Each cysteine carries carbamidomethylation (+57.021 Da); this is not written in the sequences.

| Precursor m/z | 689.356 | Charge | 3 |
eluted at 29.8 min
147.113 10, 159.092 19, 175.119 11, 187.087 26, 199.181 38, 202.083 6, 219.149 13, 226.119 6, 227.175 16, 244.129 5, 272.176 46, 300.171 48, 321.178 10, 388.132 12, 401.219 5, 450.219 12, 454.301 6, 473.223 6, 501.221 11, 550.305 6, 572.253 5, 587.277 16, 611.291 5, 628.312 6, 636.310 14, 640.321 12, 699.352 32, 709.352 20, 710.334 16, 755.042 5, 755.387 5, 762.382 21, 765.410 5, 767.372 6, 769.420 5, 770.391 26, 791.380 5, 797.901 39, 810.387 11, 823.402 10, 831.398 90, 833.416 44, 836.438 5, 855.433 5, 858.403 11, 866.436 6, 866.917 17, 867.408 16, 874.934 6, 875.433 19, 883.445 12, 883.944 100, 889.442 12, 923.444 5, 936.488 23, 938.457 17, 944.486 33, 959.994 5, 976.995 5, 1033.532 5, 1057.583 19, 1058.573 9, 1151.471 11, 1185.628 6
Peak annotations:
  147.113 y1
  159.092 Imm-W
  199.181 int IL-CO
  202.083 int GSG
  226.119 int TAA-H2O
  227.175 int IL
  244.129 int TAA
  272.176 a2
  300.171 b2
  321.178 y3
  401.219 b3
  450.219 y4
  587.277 y5
  762.382 y14 2+
  797.901 y15 2+
  831.398 y7
  833.416 y16 2+
  874.934 y17-H2O 2+
  875.433 y17-NH3 2+
  883.944 y17 2+
  944.486 y8
  976.995 y18 2+
  1033.532 parent 2+
  1057.583 y9
  1185.628 y10
Peptide: LWTAAGSGHQILPFHESSK - 99%
Measured neutral mass: 2065.046 Da | Order taken from the database: G6-H9, P13-F14

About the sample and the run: Sample species: Homo sapiens. Recorded for this sample: run type: fraction series; strain: MHCC97H; material: cells; health: hepatocellular carcinoma; method: Q Exactive, data-dependent LC-MS/MS; fraction: fraction 16. Fragment ions were generated by HCD.